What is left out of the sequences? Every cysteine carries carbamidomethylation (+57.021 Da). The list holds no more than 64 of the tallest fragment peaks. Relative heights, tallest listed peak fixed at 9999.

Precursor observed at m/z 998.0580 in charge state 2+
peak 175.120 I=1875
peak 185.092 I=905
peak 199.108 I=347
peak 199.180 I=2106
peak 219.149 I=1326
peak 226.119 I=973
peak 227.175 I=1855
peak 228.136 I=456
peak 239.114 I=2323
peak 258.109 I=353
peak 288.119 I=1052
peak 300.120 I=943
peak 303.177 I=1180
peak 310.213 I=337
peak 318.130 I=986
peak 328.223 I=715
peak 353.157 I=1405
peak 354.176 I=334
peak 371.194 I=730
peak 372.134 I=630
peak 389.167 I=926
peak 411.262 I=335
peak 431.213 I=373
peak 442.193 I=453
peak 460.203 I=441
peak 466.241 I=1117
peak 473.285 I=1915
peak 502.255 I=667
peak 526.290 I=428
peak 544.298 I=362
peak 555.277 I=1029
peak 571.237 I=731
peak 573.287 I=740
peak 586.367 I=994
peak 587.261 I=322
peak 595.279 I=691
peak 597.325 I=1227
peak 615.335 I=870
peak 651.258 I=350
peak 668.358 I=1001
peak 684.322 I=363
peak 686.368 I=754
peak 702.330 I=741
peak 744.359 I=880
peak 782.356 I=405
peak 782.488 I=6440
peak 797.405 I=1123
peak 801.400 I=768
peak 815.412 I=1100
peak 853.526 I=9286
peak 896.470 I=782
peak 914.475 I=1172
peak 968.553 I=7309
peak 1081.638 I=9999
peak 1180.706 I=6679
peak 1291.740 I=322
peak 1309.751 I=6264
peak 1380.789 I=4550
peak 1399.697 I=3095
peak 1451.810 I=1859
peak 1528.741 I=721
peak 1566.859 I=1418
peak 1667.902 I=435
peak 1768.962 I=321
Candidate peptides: {"LLTTDAAEVIDAPVLGLQR": "99%"}
Molecular formula: C88H151N23O29
Precursor mass error: -1.7 ppm
Share of listed intensity explained: 78%
Backbone bonds with an ion: 15 of 18
Protein match: Uncharacterized protein (MXAN_6819, Q1CXD7)
Taxon: Myxococcus xanthus
Measured neutral mass: 1994.101 Da
Residues whose order the peaks leave open: P13-V14, G16-L17
Assigned peaks:
1081.64 y10
853.53 y8
968.55 y9
1180.71 y11
782.49 y7
1309.75 y12
1380.79 y13
199.18 a2
473.29 y4
175.12 y1
1451.81 y14
227.18 b2
1566.86 y15
597.33 b6-18
303.18 y2
914.48 b9
797.41 b8-18
815.41 b8
288.12 internal TDA
668.36 b7-18
586.37 y5
318.13 internal TTD
300.12 internal TTD-18
389.17 internal TTDA
615.34 b6
896.47 b9-18
686.37 b7
371.19 internal AAEV
328.22 b3
1667.90 y16
526.29 b5-18
431.21 internal LTTD
544.30 b5
258.11 internal DAA
310.21 b3-18
411.26 b4-18
1291.74 y12-18
1768.96 y17

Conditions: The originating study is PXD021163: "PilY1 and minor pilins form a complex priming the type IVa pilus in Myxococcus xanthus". Sampled organism(s): Myxococcus xanthus DK 1622. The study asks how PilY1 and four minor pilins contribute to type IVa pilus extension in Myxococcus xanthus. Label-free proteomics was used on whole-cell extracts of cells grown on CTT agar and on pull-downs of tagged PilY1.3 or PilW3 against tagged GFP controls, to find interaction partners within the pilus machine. The sample: strain: DK1622 derivative. Enzyme used for proteolysis: trypsin. Spectrometer: Q Exactive.